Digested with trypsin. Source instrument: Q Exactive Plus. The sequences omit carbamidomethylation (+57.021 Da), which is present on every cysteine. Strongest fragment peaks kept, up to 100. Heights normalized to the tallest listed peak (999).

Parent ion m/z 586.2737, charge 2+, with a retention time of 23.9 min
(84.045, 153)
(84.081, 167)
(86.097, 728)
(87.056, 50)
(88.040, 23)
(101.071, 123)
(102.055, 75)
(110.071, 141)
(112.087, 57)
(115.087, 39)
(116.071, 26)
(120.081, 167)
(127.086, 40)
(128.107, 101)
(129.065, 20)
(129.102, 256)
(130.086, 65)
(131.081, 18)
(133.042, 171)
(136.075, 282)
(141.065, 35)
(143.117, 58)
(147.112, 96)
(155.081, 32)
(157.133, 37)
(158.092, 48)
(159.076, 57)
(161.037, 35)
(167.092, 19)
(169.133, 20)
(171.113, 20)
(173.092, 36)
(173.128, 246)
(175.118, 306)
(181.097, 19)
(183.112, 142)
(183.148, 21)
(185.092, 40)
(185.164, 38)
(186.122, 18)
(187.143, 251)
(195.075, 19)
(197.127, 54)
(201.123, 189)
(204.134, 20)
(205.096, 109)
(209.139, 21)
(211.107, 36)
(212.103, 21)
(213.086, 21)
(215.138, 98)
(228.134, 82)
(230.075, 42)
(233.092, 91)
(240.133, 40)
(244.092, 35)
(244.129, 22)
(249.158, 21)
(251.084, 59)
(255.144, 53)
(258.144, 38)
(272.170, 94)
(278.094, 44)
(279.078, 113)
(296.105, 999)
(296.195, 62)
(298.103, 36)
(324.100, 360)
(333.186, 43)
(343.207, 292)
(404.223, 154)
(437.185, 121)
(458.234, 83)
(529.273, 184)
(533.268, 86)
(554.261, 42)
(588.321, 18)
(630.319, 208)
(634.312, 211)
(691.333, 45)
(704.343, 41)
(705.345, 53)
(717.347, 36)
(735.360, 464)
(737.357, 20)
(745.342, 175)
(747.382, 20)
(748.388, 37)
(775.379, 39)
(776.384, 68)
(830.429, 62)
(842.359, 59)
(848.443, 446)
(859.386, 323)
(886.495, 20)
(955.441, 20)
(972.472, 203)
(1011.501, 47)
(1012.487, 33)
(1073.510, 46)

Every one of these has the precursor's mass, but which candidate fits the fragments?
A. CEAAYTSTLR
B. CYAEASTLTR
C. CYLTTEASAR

C - CYLTTEASAR. Matched b and y fragment ions: 2 for A, 4 for B and 10 for C.

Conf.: near certain, 99%
Annotation: y1 at 175.118, y3 at 333.186, y4 at 404.223, y5 at 533.268, y6 at 634.312, y7 at 735.360, y8 at 848.443, y9 at 1011.501, b2 at 324.100, b3 at 437.185, y1-NH3 at 158.092, y7-H2O at 717.347, y8-H2O at 830.429, a1 at 133.042, a2 at 296.105, internal AS-CO at 131.081, internal AS-H2O at 141.065, internal AS at 159.076, internal LT-CO at 187.143, internal LT-H2O at 197.127, internal LT at 215.138, imm. E-H2O at 84.045, imm. L/I at 86.097, imm. E at 102.055, imm. R-NH3 at 112.087, imm. Y at 136.075